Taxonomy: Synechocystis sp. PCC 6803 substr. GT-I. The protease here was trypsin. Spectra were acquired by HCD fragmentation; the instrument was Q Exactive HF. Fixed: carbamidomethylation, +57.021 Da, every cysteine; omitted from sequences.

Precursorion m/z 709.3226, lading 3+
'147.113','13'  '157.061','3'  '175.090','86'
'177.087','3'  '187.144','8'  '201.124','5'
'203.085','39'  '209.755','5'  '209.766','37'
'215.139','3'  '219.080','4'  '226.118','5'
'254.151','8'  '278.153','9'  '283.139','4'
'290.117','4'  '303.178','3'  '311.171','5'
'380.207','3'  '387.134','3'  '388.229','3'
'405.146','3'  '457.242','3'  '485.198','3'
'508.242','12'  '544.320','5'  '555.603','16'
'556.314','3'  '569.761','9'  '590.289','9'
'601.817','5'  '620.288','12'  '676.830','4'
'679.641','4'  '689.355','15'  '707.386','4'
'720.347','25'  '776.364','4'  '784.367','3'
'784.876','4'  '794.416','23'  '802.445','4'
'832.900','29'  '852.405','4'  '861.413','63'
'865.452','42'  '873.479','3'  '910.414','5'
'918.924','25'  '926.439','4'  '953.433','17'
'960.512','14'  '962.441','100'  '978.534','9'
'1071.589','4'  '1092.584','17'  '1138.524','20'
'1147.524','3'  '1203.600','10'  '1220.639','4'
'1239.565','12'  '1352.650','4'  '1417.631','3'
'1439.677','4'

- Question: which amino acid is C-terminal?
  K = lysine.

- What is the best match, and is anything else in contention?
  AMSDGPQSLTPDRFDETMK (99%)

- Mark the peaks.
  147.11: y1 | 278.15: y2 | 508.24: y4 | 926.44: y7 | 1138.52: y9 | 569.76: y9(2+) | 1239.57: y10 | 620.29: y10(2+) | 1352.65: y11 | 676.83: y11(2+) | 1439.68: y12 | 720.35: y12(2+) | 784.37: y13(2+) | 832.90: y14(2+) | 861.41: y15(2+) | 918.92: y16(2+) | 962.44: y17(2+) | 203.09: b2 | 290.12: b3 | 405.15: b4 | 852.41: y15-18(2+) | 910.41: y16-17(2+) | 953.43: y17-18(2+) | 387.13: b4-18 | 175.09: a2 | 187.14: int LT-28 | 201.12: int SL | 215.14: int LT | 219.08: int MS | 226.12: int PQ | 283.14: int GPQ | 784.88: y13(2+)+i